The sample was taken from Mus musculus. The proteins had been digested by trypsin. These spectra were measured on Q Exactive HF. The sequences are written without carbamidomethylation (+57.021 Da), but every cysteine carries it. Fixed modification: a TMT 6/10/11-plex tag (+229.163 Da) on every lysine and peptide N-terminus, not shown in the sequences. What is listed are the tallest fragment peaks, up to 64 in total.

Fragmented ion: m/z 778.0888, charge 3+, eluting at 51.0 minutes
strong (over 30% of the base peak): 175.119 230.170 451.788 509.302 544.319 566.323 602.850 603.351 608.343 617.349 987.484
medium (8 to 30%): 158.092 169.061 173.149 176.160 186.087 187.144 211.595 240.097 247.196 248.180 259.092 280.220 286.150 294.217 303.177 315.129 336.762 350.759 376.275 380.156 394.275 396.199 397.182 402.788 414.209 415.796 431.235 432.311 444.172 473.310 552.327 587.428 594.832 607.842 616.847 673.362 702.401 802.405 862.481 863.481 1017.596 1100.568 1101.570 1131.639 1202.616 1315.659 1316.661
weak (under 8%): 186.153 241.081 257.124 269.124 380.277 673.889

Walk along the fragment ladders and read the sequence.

Neutral mass 2331.245 Da (precursor m/z 778.0888, 3+).

From a start of water plus a proton (19.018), the y ions read from the C-terminal end:
y1 175.119: +156.101 = R
y2 303.177: +128.058 = Q
y3 431.235: +128.058 = Q
y4 544.319: +113.084 = L/I
y5 673.362: +129.043 = E
y6 802.405: +129.043 = E
y8 987.484: +185.079 = possibly A + N, or G + Q
y9 1100.568: +113.084 = L/I
y11 1315.659: +215.091 = possibly N + T, or Q + S
What remains between the final y ion and the whole peptide (MH+)? 1016.59 = residues not identified by this step

b ions: N-terminus first, starting mass one proton (1.007):
b1 587.428: +586.421 = K(+229.16) with the terminal +229.16
b? 1017.596: +430.168 = residues not identified by this step
b? 1131.639: +114.043 = N

The complement of y 1100.568 lies 101.05 from b 1131.639: T

From these steps alone: K<gap 430.168>NTL<gap 185.079>EELQQR. L stands for leucine or isoleucine, which have the same mass.

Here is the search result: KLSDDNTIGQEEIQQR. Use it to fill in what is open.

LSDD weighs 430.170, for the gap of 430.168.
GQ weighs 185.080, for the gap of 185.079.
Total: 2331.244 Da calculated, 2331.245 Da from the precursor.

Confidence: 0.99
Fragment matches: 175.119 y(1); 303.177 y(2); 431.235 y(3); 544.319 y(4); 673.362 y(5); 802.405 y(6); 987.484 y(8); 1100.568 y(9); 1315.659 y(11); 587.428 b(1); 294.217 b(1)²⁺; 350.759 b(2)²⁺; 394.275 b(3)²⁺; 451.788 b(4)²⁺; 1017.596 b(5); 509.302 b(5)²⁺; 1131.639 b(6); 566.323 b(6)²⁺; 616.847 b(7)²⁺; 158.092 y(1)-NH3; 286.150 y(2)-NH3; 414.209 y(3)-NH3; 607.842 b(7)-H2O²⁺; 186.087 GQ internal; 241.081 EE-H2O internal; 257.124 QQ internal; 259.092 EE internal; 315.129 GQE internal; 444.172 GQEE internal; 230.170 cleaved tag; 608.343 b(7)-H2O²⁺ isotope; 617.349 b(7)²⁺ isotope